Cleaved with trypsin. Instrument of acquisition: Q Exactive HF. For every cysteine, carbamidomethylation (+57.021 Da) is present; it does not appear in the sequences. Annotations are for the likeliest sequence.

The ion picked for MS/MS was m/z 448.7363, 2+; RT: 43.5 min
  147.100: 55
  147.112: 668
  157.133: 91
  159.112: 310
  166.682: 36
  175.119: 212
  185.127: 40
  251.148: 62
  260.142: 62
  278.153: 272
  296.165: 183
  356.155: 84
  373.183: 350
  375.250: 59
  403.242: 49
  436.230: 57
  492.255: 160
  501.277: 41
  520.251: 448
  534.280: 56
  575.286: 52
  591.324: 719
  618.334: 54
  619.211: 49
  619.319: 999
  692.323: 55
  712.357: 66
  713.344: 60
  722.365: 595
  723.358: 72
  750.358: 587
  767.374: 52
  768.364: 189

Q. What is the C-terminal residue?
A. It is lysine (K).

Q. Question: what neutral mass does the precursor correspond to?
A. 895.458 Da = 2 × (m/z − 1.00728).

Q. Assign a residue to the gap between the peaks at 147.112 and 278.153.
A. The distance between the peaks is 131.041, which fits the residue mass of methionine (M), 131.040.

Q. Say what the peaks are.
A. 147.112 y1 +K, 278.153 y2 +M, 373.183 b3 +TDR, 520.251 b4 +F, 619.319 b5 +V, 750.358 b6 +M, 260.142 y2-18, 356.155 b3-17, 492.255 a4, 591.324 a5, 722.365 a6, 403.242 internal-RFV

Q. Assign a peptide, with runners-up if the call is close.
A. TDRFVMK [very likely]

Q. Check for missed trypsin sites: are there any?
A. 1, after R3.

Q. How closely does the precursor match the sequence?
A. Calculated m/z: 448.7366; error: -0.6 ppm.